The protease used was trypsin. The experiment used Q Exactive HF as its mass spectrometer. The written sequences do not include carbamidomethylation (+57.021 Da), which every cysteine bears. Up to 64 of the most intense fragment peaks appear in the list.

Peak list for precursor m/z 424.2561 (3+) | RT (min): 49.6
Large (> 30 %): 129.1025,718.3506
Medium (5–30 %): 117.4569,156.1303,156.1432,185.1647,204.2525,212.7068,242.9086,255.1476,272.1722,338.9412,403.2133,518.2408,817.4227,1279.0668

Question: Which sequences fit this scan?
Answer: VLLKVTVDMPR [very strong]

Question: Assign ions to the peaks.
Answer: 272.17 y(2); 403.21 y(3); 518.24 y(4); 718.35 y(6); 817.42 y(7); 255.15 y(2)-NH3; 185.16 a(2)

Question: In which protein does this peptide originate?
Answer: Low-density lipoprotein receptor-related protein 2 (LRP2, P98164), residues 2183 to 2193.

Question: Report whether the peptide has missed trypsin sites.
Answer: 1, on the C-terminal side of K4.

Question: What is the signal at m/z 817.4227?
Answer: The ion y(7) accounts for m/z 817.4227: the last 7 residues (VTVDMPR), charge 1+.